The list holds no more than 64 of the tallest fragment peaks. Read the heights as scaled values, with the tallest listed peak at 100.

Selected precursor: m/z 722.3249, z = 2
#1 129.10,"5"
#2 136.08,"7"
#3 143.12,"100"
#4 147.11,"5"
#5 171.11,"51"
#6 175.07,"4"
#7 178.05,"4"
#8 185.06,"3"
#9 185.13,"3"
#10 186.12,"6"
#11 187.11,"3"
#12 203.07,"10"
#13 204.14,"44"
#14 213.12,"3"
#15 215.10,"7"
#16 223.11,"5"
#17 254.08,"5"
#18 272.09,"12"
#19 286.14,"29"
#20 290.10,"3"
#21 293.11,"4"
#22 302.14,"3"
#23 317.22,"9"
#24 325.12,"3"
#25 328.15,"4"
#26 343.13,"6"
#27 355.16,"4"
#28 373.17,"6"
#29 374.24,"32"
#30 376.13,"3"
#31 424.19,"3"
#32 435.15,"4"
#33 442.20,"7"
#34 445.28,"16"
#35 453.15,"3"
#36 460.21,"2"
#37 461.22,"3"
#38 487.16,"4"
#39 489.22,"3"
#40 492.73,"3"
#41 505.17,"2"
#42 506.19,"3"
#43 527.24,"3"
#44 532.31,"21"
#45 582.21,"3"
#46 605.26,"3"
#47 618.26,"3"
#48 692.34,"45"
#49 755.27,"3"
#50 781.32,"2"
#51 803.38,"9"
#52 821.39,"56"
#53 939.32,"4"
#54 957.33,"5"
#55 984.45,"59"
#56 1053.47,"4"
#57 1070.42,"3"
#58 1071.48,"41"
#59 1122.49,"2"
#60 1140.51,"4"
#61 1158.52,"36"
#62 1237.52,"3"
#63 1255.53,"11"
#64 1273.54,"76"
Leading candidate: AVDSSYEC(+57.02)SAGIGK
Reliability: 99%
Modifications: carbamidomethylation on C8
Chemical formula: C59H94N16O24S
Calculated mass: 1442.6348 Da
Precursor error: +0.3 ppm
Share of listed intensity explained: 90%
Bonds covered: 12 of 13
Measured neutral mass: 1442.635 Da
Cleavage: one end was not made by the enzyme
Explained peaks:
y1	147.11
y2	204.14
y3	317.22
y4	374.24
y5	445.28
y6	532.31
y7	692.34
y8	821.39
y9	984.45
y9++	492.73
y10	1071.48
y11	1158.52
y12	1273.54
b2	171.11
b3	286.14
b4	373.17
b5	460.21
b10	1070.42
y1-H2O	129.10
y2-H2O	186.12
y2-NH3	187.11
y8-H2O	803.38
y10-H2O	1053.47
y10-H2O++	527.24
y11-H2O	1140.51
y12-H2O	1255.53
b4-H2O	355.16
b5-H2O	442.20
b6-H2O	605.26
a2	143.12
int. SS	175.07
int. DS-H2O	185.06
int. DS	203.07
int. VD	215.10
int. DSS-H2O	272.09
int. DSS	290.10
int. YE	293.11
int. VDS	302.14
int. C(+57.02)SAG	376.13
int. YEC(+57.02)	453.15
imm(Y)	136.08

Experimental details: Organism: Candidatus Kuenenia stuttgartensis. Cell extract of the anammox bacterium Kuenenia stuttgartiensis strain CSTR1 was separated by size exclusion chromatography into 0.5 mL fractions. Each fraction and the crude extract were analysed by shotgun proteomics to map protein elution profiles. Sample conditions: run type: fraction series; strain: CSTR1; material: cell extract; extract: size exclusion fraction F17 (0.5 mL); fraction: F17. Enzyme: trypsin. Run on Orbitrap Fusion, fragmented with HCD.